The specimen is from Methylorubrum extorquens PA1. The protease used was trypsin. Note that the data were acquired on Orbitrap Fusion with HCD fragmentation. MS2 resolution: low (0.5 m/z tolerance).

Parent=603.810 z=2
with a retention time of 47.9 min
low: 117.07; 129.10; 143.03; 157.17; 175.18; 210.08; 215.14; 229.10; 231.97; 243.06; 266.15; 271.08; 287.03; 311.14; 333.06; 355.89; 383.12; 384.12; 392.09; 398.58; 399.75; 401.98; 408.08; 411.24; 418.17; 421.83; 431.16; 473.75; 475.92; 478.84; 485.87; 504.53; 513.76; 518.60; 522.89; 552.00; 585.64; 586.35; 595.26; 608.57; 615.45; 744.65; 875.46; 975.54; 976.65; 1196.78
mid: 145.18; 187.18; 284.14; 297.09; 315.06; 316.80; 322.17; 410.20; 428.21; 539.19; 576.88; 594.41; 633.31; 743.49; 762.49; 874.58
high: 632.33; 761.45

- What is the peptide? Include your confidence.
  SGSTLEPNVFR 99%

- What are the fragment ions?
  y5 632.33
y6 761.45
y5 iso1 633.31
y7 874.58
y6 iso1 762.49
b4-18 315.06
b5-18 428.21
y5(2+) 316.80
b2 145.18
y6-18 743.49
y2 322.17
y8 975.54
y1 175.18
y5-17 615.45
a2 117.07
y7 iso1 875.46
y1-18 157.17
y6-18 iso1 744.65
y8 iso1 976.65